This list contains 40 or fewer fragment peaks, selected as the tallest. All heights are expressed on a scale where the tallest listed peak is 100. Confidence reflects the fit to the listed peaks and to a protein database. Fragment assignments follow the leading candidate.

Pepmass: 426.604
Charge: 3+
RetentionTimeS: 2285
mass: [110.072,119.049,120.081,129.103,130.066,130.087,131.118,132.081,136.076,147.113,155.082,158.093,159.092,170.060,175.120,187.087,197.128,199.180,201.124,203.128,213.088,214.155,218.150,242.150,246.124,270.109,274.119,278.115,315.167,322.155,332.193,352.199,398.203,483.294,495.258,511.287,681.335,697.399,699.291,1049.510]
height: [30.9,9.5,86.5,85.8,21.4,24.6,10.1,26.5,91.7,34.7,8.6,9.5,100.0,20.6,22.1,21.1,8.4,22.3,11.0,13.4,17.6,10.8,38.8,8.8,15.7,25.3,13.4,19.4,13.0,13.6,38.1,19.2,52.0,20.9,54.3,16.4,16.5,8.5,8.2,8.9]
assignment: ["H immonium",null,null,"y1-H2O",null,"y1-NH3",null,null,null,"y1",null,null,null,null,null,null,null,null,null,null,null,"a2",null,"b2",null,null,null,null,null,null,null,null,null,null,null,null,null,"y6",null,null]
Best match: IQLLIDKGLHK (confidence 90%)
Elemental formula: C59H104N16O15 | Theoretical neutral mass: 1276.7867 Da | Matched intensity: 19% | Bond coverage: 3 of 10 | Order not fixed by the main ion series: I1-Q2, D6-H10
Apparently also in the isolation window: KGPDISWYNAK (3+, m/z 426.89): 218.150 (y2) | 332.193 (y3) | 398.203 (b4) | 495.258 (y4) | 511.287 (b5) | 681.335 (y5)

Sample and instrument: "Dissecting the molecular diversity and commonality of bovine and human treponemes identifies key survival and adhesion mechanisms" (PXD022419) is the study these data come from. Sample conditions: material: cell pellet. Cleaved with trypsin. Acquisition instrument: Q Exactive.